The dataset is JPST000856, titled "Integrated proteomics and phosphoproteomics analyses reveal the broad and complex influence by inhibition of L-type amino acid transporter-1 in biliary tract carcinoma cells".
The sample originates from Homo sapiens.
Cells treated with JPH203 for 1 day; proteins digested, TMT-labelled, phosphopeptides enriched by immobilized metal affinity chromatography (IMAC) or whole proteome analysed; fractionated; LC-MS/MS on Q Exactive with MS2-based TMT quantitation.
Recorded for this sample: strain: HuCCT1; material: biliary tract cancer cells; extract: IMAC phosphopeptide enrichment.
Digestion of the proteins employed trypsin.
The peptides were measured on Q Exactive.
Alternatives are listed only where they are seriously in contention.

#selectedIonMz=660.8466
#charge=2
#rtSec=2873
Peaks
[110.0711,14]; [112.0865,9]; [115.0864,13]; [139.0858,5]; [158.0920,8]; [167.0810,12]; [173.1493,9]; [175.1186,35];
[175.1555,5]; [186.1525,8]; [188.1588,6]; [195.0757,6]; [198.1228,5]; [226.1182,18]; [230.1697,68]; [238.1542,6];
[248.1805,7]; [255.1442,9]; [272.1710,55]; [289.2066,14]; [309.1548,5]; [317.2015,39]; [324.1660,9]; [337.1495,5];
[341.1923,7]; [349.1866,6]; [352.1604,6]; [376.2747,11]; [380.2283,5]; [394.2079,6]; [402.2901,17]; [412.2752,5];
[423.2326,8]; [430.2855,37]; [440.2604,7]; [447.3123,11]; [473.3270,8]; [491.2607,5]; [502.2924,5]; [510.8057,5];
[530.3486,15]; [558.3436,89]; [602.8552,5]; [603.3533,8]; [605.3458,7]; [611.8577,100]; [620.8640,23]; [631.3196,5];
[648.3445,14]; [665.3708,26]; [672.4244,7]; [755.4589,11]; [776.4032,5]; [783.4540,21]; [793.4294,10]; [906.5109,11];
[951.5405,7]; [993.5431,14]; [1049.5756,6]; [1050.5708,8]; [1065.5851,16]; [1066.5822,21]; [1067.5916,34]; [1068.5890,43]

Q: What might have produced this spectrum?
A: [+229.1629]-SIQPQVS[+79.9663]PR (high)

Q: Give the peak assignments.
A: 112.0865 [R-NH3 immonium], 158.0920 [y1-NH3], 175.1186 [y1], 198.1228 [QP-CO internal], 226.1182 [QP internal], 230.1697 [cleaved tag], 255.1442 [y2-NH3], 272.1710 [y2], 289.2066 [a1], 317.2015 [b1], 341.1923 [y3-H3PO4], 402.2901 [a2], 412.2752 [b2-H2O], 430.2855 [b2], 440.2604 [y4-H3PO4], 530.3486 [a3], 558.3436 [b3], 611.8577 [parent-H3PO4++], 665.3708 [y6-H3PO4], 755.4589 [a5], 783.4540 [b5], 793.4294 [y7-H3PO4], 906.5109 [y8-H3PO4], 951.5405 [b7-H3PO4]

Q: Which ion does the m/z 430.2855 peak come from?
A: The peak at m/z 430.2855 comes from b2, that is, the first 2 residues (SI), charge 1+.